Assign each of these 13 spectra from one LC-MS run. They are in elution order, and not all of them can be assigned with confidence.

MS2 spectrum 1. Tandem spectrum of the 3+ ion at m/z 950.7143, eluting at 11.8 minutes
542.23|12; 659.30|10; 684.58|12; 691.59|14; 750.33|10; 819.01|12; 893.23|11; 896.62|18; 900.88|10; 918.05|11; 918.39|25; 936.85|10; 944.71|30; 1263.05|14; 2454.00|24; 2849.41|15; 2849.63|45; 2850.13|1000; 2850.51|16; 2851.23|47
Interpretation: TKS[+79.9663]PPASSAASADQHSQS[+79.9663]GSSSDNTER - very weak, 15%; TKS[+79.9663]PPASSAASADQHS[+79.9663]QSGSSSDNTER - very weak, 10%; TKS[+79.9663]PPASSAAS[+79.9663]ADQHSQSGSSSDNTER - very weak, 5%
Assignments, assuming the first:
936.85 y17²⁺
2454.00 y24
900.88 b18-H3PO4²⁺
918.05 prec-H3PO4³⁺
944.71 prec-H2O³⁺
2850.13 prec

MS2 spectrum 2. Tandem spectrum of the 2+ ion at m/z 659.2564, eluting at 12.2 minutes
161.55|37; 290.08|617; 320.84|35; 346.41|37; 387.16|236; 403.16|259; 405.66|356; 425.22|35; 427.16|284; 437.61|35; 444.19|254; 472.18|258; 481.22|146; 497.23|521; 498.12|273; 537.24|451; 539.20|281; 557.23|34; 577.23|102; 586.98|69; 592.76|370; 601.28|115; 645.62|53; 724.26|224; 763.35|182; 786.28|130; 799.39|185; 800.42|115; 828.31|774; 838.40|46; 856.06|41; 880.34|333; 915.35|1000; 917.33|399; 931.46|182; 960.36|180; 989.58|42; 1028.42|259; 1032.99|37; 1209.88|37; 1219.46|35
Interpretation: EC[+57.0215]ISSQS[+79.9663]SDPK - weak, 50%; EC[+57.0215]ISSQSS[+79.9663]DPK - weak, 40%
Source protein: Transcription factor IIIB 90 kDa subunit (BRF1, Q92994); Species: Homo sapiens
Assignments, assuming the first:
828.31 y7
915.35 y8 +S
1028.42 y9 +I
290.08 b2 +EC[+57.0215]
403.16 b3 +I
577.23 b5 +SS
724.26 y6-NH3
405.66 y7-H2O²⁺
472.18 b4-H2O
498.12 int. QS[+79.9663]SD

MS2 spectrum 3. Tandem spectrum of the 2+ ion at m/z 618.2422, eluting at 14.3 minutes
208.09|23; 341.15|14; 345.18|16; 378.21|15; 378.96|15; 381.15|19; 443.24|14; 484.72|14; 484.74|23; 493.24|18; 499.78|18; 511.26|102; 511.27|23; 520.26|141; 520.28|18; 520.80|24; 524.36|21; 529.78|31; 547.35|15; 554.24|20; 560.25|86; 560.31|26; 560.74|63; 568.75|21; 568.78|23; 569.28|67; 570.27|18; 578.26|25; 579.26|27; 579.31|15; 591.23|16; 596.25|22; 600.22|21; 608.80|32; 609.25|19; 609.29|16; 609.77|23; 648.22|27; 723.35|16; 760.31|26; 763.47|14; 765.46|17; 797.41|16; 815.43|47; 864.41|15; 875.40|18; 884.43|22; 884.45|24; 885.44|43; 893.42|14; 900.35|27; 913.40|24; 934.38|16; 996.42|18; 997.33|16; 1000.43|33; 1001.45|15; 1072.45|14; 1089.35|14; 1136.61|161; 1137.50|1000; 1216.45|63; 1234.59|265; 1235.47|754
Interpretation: HSSS[+79.9663]VS[+79.9663]LSSGK - very weak, 25%; HSS[+79.9663]SVS[+79.9663]LSSGK - very weak, 15%; HS[+79.9663]SSVS[+79.9663]LSSGK - very weak, 10%; HSSS[+79.9663]VSLSS[+79.9663]GK - very weak, 10%
Assignments, assuming the first:
1089.35 b10
560.31 y6-H3PO4
913.40 y9-H3PO4
1000.43 y10-H3PO4
381.15 b4-H3PO4
760.31 b7-H3PO4
934.38 b9-H3PO4
1235.47 prec

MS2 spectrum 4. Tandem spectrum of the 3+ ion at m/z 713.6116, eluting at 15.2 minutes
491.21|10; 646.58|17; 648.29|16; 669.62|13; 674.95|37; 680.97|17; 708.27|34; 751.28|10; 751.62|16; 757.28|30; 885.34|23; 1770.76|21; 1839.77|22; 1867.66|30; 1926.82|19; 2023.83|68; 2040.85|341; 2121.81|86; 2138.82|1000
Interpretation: NSS[+79.9663]PEDRYEEQERS[+79.9663]PR - weak, 60%; NSSPEDRY[+79.9663]EEQERS[+79.9663]PR - very weak, 15%; NS[+79.9663]SPEDRYEEQERS[+79.9663]PR - very weak, 10%
Source protein: Pre-mRNA-splicing factor CWC22 homolog (CWC22, Q9HCG8); Species: Homo sapiens
Assignments, assuming the first:
491.21 y7²⁺
1770.76 y13
646.58 y14³⁺ +S[+79.9663]
708.27 b11²⁺
1867.66 b14 +ERS[+79.9663]
1839.77 y14-H3PO4
1926.82 y15-H3PO4
885.34 b14-H3PO4²⁺
2138.82 prec

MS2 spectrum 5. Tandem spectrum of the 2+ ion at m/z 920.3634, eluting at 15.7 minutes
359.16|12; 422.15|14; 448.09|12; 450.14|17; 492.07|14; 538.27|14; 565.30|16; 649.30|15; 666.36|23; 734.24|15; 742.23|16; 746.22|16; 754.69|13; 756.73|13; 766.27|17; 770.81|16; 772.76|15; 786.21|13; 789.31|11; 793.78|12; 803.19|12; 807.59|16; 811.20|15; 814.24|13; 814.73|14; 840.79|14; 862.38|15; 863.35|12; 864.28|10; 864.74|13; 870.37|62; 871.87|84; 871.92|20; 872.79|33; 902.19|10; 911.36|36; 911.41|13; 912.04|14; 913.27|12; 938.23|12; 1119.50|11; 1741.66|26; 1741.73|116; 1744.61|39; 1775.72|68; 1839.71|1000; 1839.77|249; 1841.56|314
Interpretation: GTDS[+79.9663]QAM[+15.9949]EEEKPEGHV - weak, 40%; GT[+79.9663]DSQAM[+15.9949]EEEKPEGHV - very weak, 20%
Assignments, assuming the first:
538.27 y5
666.36 y6 +K
911.36 prec-H2O²⁺
1839.71 prec

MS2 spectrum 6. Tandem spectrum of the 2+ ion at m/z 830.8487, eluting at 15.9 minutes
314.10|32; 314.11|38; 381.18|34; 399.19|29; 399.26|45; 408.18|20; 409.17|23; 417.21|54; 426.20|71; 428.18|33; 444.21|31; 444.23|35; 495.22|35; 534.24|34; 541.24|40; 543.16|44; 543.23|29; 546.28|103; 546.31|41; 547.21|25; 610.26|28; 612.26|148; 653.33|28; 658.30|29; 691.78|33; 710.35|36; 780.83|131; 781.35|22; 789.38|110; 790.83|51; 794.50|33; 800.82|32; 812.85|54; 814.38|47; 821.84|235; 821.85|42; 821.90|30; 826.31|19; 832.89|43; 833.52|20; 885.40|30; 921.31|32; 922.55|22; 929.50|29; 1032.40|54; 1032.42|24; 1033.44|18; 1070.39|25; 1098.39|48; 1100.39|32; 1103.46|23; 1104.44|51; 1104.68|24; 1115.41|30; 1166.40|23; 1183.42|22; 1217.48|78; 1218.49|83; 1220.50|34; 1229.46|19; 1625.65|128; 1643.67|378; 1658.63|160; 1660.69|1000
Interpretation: QDSINAY[+79.9663]NEPNSTK - strong, 90%
PTMs: phosphorylation on Y7; Precursor error: +3.1 ppm; Backbone bonds with an ion: 5 of 13; Source protein: SWI/SNF-related matrix-associated actin-dependent regulator of chromatin subfamily A member 5 (SMARCA5, O60264); Species: Homo sapiens
Assignments:
546.28 y5
789.38 y7 +NE
1032.40 y8 +Y[+79.9663]
1103.46 y9 +A
1217.48 y10 +N
444.21 b4
1115.41 b9
658.30 y6-NH3
543.23 y9-H2O²⁺
314.10 b3-NH3
426.20 b4-H2O
541.24 b5-NH3
612.26 b6-NH3
1098.39 b9-NH3
821.84 prec-H2O²⁺
1660.69 prec
428.18 int. EPNS
543.16 int. NAY[+79.9663]N
1218.49 y10+i

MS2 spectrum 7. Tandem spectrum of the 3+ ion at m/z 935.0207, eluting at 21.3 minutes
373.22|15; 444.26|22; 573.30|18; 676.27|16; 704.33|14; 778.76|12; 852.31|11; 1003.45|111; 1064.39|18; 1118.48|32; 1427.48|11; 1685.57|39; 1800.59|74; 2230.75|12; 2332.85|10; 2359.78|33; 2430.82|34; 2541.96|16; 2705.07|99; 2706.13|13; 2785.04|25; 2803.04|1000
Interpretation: TC[+57.0215]EERPAEDGS[+79.9663]DEEDPDSMEAPTR - strong, 90%
PTMs: carbamidomethylation on C2 and phosphorylation on S11; Precursor error: +4.7 ppm; Backbone bonds with an ion: 10 of 23; Source protein: WD repeat-containing protein 55 (WDR55, Q9H6Y2); Species: Homo sapiens
Assignments:
373.22 y3 +PTR
444.26 y4 +A
573.30 y5 +E
704.33 y6 +M
1003.45 y9 +PDS
1118.48 y10 +D
1064.39 y19²⁺
2541.96 y22 +EER
676.27 b5
1427.48 b12
778.76 b13²⁺ +E
1685.57 b14 +E
1800.59 b15 +D
2230.75 b19
2359.78 b20 +E
2430.82 b21 +A
2332.85 b21-H3PO4
2803.04 prec

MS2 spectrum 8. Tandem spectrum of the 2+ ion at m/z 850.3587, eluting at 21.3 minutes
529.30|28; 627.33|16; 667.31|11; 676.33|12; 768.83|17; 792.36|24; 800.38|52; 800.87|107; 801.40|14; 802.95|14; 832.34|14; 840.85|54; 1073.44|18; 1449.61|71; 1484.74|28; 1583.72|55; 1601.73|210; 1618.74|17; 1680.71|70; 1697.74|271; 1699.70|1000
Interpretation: YSPTS[+79.9663]PKYS[+79.9663]PTSPK - very weak, 30%; YSPTSPKY[+79.9663]S[+79.9663]PTSPK - very weak, 10%; YSPTS[+79.9663]PKY[+79.9663]SPTSPK - very weak, 5%; YSPT[+79.9663]SPKYS[+79.9663]PTSPK - very weak, 5%
Assignments, assuming the first:
529.30 y5
1449.61 y12
768.83 y13²⁺ +S
676.33 y12-H3PO4²⁺
1073.44 b9-H3PO4
1699.70 prec

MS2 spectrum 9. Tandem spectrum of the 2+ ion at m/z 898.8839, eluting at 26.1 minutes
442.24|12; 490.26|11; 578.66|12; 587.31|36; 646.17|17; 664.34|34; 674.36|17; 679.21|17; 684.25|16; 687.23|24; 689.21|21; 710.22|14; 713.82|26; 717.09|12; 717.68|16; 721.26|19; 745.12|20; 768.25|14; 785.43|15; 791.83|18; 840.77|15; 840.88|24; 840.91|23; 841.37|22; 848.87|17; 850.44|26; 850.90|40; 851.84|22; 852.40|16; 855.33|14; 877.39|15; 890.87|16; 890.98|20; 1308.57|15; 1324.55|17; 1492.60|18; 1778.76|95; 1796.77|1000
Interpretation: VDNLTY[+79.9663]RTS[+79.9663]PDSLR - very weak, 35%; VDNLTY[+79.9663]RT[+79.9663]SPDSLR - very weak, 20%; VDNLT[+79.9663]Y[+79.9663]RTSPDSLR - very weak, 20%; VDNLT[+79.9663]YRTS[+79.9663]PDSLR - very weak, 5%
Assignments, assuming the first:
490.26 y4
587.31 y5 +P
791.83 y12²⁺
442.24 b4
1324.55 b11-H3PO4
1796.77 prec

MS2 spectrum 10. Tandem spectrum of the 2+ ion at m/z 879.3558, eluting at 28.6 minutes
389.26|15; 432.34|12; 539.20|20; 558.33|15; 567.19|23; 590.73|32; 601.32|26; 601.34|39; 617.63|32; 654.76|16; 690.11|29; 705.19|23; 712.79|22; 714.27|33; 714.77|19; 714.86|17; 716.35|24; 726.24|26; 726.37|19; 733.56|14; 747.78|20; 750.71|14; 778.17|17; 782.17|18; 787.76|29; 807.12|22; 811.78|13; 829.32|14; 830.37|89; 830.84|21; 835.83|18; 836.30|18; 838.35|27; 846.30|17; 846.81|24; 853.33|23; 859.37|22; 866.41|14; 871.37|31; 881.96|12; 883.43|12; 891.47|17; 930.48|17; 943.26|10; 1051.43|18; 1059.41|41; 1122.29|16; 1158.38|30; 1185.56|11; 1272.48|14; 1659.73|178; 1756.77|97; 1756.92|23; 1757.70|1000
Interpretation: SKS[+79.9663]DSY[+79.9663]TLDPDTLR - very weak, 20%; SKSDS[+79.9663]Y[+79.9663]TLDPDTLR - very weak, 15%; S[+79.9663]KSDSY[+79.9663]TLDPDTLR - very weak, 15%; S[+79.9663]KSDS[+79.9663]YTLDPDTLR - very weak, 15%
Assignments, assuming the first:
601.32 y5
716.35 y6 +D
930.48 y8 +TL
835.83 y13²⁺
830.37 prec-H3PO4²⁺

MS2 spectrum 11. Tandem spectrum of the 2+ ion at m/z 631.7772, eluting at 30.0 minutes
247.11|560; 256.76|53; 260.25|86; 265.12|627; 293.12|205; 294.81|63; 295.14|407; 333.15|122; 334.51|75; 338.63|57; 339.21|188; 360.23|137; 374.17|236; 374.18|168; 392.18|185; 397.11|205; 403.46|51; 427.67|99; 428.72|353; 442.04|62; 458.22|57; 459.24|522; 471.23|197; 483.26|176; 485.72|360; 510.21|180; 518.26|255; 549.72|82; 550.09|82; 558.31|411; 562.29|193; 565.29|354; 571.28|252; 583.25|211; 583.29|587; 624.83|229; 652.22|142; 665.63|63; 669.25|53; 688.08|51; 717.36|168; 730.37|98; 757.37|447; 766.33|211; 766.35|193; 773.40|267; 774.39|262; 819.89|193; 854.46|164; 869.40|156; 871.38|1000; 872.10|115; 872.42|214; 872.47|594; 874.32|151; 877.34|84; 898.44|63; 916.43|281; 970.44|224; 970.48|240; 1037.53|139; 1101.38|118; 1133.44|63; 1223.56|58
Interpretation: EYVSQVS[+79.9663]WGK - strong, 95%
PTMs: phosphorylation on S7; Precursor error: +1.4 ppm; Backbone bonds with an ion: 2 of 9; Source protein: Coiled-coil domain-containing protein 8 (CCDC8, Q9H0W5); Species: Homo sapiens
Assignments:
871.38 y7
970.44 y8 +V
485.72 y8²⁺
392.18 b3 +EYV
459.24 y4-H3PO4
558.31 y5-H3PO4
766.33 y6-H2O
773.40 y7-H3PO4
427.67 y7-NH3²⁺
872.47 y8-H3PO4
518.26 y9-H3PO4²⁺
374.17 b3-H2O
265.12 a2

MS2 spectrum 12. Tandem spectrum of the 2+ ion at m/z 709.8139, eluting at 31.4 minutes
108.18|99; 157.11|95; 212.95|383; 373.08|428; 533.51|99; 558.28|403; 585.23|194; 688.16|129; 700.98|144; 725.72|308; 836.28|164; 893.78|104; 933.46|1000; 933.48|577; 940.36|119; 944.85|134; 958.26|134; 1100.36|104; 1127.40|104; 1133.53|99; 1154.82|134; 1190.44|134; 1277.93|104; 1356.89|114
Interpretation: Y[+79.9663]ELVTELNDSR - strong, 90%
PTMs: phosphorylation on Y1; Precursor error: +0.4 ppm; Backbone bonds with an ion: 3 of 10; Source protein: Centromere protein F (CENPF, P49454); Species: Homo sapiens
Assignments:
933.46 y8
373.08 b2 +Y[+79.9663]E
585.23 b4 +LV

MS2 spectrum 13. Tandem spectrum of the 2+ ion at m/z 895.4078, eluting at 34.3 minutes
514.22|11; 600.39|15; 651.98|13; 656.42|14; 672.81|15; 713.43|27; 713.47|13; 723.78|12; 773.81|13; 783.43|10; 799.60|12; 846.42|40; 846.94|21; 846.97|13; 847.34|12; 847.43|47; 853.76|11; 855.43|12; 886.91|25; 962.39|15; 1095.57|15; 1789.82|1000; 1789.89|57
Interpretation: FS[+79.9663]FRSQEDLNEPIK - very weak, 30%; FSFRS[+79.9663]QEDLNEPIK - very weak, 30%
Assignments, assuming the first:
713.43 y6
962.39 b7
846.42 prec-H3PO4²⁺
886.91 prec-NH3²⁺
1789.82 prec

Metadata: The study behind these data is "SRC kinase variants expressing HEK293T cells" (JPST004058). Species sampled: Homo sapiens. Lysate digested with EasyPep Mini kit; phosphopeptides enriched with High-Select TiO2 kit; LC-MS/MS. Experimental condition: strain: HEK293T; material: cell lysate; extract: TiO2 phosphopeptide enrichment. The peptides result from digestion with trypsin.